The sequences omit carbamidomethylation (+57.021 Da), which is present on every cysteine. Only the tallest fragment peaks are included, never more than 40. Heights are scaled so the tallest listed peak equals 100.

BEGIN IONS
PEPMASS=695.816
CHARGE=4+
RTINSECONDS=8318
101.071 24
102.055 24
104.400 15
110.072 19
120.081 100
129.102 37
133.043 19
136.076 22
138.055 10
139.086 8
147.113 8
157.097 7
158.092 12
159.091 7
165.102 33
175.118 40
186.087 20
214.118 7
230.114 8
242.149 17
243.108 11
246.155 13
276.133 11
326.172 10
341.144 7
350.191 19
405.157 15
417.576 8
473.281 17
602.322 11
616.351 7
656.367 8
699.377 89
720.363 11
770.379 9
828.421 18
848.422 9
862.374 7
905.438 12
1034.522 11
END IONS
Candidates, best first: {"CPFCDVGHGRPDPLDTQEPENLAR": 0.90}
Calculated mass: 2779.2442 Da; Explained intensity: 67%; Cleavages seen: 8 of 23; Protein match: Lipoyl synthase (lipA, Q7WR00); Location: 110-133; Precursor neutral mass: 2779.235 Da
Peak identities: y1 (175.118); y2 (246.155); y4 (473.281); y5 (602.322); y6 (699.377); y6++ (350.191); y7 (828.421); b3 (405.157); b15++ (862.374); y1-NH3 (158.092); a1 (133.043); internal VG-CO (129.102); internal VG (157.097); internal TQ (230.114); internal DPL (326.172); internal PEN (341.144); immonium Q (101.071); immonium E (102.055); immonium H (110.072); immonium F (120.081)

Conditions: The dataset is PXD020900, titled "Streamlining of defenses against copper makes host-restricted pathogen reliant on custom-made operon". The origin of the sample is Bordetella bronchiseptica. Digestion protease: trypsin. Mass spectrometer used: Q Exactive.